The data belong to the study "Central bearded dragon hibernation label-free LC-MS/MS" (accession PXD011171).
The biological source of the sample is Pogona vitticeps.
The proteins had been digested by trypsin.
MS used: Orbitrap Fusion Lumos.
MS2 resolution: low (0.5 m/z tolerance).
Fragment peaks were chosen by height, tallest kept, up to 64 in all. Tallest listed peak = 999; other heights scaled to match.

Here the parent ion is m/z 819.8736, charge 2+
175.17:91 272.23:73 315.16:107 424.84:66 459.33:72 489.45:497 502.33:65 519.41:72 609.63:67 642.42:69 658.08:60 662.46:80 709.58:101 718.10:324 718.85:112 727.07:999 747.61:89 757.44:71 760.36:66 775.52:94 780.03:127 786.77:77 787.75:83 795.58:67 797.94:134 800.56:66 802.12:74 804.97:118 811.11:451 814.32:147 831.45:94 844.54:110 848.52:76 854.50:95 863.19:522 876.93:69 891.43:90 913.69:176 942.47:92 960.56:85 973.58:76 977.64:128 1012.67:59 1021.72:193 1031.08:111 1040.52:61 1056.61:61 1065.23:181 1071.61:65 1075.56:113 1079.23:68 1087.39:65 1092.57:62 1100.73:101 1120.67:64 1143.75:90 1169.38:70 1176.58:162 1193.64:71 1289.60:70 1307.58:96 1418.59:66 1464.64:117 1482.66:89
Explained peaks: 175.17 y1, 519.41 y4, 848.52 y7, 424.84 y7(2+), 977.64 y8, 489.45 y8(2+), 1193.64 y10, 727.07 y12(2+), 315.16 b3, 662.46 b6, 1120.67 b10, 1464.64 b13, 502.33 y4-NH3, 831.45 y7-NH3, 960.56 y8-NH3, 1075.56 y9-NH3, 1176.58 y10-NH3, 1307.58 y11-NH3, 718.10 y12-H2O(2+), 775.52 y13-H2O(2+), 973.58 b9-H2O, 811.11 precursor-H2O(2+)
Putative peptide: ADQMTDESLESTRR (99%)
Theoretical neutral mass: 1637.7315 Da
Protein: Multifunctional fusion protein (SNAP25, A0A6J0UT97)
Protein positions: 18-31
Protein's organism: Pogona vitticeps
Neutral mass: 1637.733 Da